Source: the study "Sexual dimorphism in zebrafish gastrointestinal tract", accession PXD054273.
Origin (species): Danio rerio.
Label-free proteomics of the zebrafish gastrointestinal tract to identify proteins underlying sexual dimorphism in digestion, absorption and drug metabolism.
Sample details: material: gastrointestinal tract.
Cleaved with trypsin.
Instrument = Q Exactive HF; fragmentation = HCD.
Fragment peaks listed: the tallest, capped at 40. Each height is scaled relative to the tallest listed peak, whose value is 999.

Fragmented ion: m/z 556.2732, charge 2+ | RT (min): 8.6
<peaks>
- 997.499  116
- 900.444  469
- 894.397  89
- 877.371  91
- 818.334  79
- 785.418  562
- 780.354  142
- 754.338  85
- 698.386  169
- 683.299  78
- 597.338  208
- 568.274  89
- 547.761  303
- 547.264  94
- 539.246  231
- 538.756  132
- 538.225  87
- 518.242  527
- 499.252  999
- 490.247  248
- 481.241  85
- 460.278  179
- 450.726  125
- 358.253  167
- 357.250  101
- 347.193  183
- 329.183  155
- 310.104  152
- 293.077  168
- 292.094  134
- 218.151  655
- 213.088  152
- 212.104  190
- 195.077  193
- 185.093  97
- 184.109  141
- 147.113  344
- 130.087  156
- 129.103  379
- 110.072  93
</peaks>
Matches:
* NPDSTHIEAK (prob. 99%)
Modifications: none; Share of listed intensity explained: 78%; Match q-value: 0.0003; From protein: Sucrase-isomaltase, intestinal (si, A0AC58HWA7); Neutral mass: 1110.532 Da; Specificity: one end was not made by the enzyme; Stretches of unproven order: none
Explained peaks:
110.072 → Imm-H
129.103 → y1-H2O
130.087 → y1-NH3
147.113 → y1
184.109 → a2
185.093 → int PD-CO
195.077 → b2-NH3
212.104 → b2
213.088 → int PD
218.151 → y2
310.104 → b3-NH3
329.183 → y3-H2O
347.193 → y3
450.726 → y8++
460.278 → y4
481.241 → int THIE
490.247 → y9-H2O++
499.252 → y9++
538.225 → int PDSTH
547.264 → p-H2O++
547.761 → p-NH3++
597.338 → y5
698.386 → y6
785.418 → y7
877.371 → b8-NH3
894.397 → b8
900.444 → y8
997.499 → y9